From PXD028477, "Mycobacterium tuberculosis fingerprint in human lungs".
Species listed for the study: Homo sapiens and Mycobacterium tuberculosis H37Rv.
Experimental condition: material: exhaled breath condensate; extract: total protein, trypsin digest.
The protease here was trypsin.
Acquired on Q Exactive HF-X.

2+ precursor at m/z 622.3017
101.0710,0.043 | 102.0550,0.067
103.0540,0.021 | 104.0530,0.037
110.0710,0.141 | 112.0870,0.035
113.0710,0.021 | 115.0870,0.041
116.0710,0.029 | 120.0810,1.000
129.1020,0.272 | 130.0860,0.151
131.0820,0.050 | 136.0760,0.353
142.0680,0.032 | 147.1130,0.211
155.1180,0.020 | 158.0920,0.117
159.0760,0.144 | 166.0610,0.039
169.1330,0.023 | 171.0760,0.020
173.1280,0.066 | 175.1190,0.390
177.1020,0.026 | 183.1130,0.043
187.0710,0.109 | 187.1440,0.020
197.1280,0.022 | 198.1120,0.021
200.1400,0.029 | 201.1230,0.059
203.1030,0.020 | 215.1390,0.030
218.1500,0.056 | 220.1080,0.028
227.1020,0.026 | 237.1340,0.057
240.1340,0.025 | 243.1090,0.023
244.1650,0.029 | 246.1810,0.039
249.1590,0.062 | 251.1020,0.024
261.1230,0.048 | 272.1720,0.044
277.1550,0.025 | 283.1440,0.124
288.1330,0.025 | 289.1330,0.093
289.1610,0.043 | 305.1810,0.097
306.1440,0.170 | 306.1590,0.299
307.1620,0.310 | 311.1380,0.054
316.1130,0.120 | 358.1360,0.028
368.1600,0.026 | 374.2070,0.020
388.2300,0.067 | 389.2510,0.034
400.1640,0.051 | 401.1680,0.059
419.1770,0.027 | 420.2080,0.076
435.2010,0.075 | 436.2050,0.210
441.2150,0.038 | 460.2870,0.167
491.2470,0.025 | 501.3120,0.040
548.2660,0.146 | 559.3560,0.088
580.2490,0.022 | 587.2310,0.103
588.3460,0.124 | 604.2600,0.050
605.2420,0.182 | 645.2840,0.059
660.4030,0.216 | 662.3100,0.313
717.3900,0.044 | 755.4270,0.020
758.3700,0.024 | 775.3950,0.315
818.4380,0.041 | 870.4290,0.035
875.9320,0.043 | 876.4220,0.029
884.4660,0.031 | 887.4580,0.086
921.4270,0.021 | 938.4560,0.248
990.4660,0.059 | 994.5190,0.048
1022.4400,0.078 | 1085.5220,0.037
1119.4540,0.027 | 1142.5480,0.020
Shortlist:
- TGFYLNGADSAK (confidence 99%)
Formula: C55H82N14O19
Mass error: +0.6 ppm
Bonds covered: 11 of 11
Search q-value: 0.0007
Specificity: one end was not made by the enzyme
Residues the ladder does not order: none
Peak labels: {"147.1130": "y1 +K", "218.1500": "y2 +A", "305.1810": "y3 +S", "420.2080": "y4 +D", "491.2470": "y5 +A", "548.2660": "y6 +G", "662.3100": "y7 +N", "775.3950": "y8 +L", "938.4560": "y9 +Y", "1085.5220": "y10 +F", "1142.5480": "y11 +G", "159.0760": "b2 +TG", "306.1440": "b3 +F", "129.1020": "y1-H2O", "130.0860": "y1-NH3", "200.1400": "y2-H2O", "201.1230": "y2-NH3", "645.2840": "y7-NH3", "758.3700": "y8-NH3", "288.1330": "b3-H2O", "131.0820": "a2", "187.0710": "internal AD", "243.1090": "internal NGA", "249.1590": "internal YL-CO", "277.1550": "internal YL", "283.1440": "internal FY-CO", "311.1380": "internal FY", "358.1360": "internal NGAD", "368.1600": "internal GFY", "120.0810": "imm. F", "136.0760": "imm. Y"}